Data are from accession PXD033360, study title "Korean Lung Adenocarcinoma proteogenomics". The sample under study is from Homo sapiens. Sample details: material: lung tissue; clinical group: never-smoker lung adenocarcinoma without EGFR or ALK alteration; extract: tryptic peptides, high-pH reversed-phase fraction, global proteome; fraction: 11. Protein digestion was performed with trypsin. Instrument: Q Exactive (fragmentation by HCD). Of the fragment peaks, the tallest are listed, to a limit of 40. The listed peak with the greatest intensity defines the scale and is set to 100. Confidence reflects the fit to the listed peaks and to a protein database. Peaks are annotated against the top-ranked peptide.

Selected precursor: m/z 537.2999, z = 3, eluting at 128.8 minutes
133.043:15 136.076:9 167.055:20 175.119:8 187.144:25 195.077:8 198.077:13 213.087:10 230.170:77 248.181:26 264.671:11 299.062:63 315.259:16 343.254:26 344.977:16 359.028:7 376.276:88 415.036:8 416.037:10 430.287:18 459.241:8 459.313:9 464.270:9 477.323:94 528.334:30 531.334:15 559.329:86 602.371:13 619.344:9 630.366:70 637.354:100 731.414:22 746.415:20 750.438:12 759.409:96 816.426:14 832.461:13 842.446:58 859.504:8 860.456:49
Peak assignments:
mz,ion
133.04,imm C(cam)
230.17,cleaved tag
315.26,a(1)
343.25,b(1)
376.28,y(1)
430.29,b(2)
459.31,y(2)-H2O
477.32,y(2)
531.33,a(3)
559.33,b(3)
602.37,a(4)
619.34,y(3)-H2O
630.37,b(4)
637.35,y(3)
731.41,a(5)
750.44,y(4)
759.41,b(5)
832.46,a(6)
842.45,b(6)-H2O
860.46,b(6)
Rank 1: [TMT6plex]-ISEAETLC[Carbamidomethyl]TK[TMT6plex] (confidence 0.99)
Modified residues: a TMT 6/10/11-plex tag on the N-terminus, carbamidomethylation on C8 and a TMT 6/10/11-plex tag on K10; Elemental formula: C63[13C]8H122N14[15N]2O23S; Explained intensity: 73%; Bond coverage: 9 of 9; Protein's organism: Homo sapiens; Observed mass: 1608.878 Da; Order not fixed by the main ion series: none